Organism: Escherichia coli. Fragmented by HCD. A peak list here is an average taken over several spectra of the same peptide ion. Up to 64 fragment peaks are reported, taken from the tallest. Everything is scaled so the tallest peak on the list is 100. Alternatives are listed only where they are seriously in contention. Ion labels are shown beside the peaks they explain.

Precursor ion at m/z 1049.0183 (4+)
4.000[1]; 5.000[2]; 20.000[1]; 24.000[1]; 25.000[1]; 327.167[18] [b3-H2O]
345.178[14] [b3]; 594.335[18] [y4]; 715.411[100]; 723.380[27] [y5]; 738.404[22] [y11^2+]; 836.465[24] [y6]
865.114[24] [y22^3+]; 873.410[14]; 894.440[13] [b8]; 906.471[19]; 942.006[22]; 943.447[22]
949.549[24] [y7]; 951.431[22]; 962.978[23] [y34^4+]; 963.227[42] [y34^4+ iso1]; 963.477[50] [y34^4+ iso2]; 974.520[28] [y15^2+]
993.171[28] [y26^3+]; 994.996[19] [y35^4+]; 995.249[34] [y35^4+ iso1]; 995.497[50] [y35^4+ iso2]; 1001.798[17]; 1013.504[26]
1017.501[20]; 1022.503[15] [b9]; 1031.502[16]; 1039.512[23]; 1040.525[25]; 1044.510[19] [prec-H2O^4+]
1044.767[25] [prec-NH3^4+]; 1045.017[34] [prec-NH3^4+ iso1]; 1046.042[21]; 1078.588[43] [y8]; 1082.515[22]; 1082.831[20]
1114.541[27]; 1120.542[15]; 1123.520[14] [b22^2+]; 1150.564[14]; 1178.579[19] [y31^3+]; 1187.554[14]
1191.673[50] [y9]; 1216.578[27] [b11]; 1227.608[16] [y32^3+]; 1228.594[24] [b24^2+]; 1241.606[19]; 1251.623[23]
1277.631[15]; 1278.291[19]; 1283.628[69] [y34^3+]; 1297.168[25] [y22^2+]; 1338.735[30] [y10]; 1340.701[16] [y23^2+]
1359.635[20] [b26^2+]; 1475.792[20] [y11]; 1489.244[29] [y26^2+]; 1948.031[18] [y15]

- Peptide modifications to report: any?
  No, there is none to report.

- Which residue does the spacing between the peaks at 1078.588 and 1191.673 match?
  Measured gap 113.085 versus residue mass 113.084: a match to leucine or isoleucine (L/I).

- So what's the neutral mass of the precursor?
  Evaluating 4 × (m/z − 1.00728) gives 4192.044 Da.

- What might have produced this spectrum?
  TDKPAFSFQGHPEASPGPHDAAPLFDHFIELIEQYRK [very high, 99%]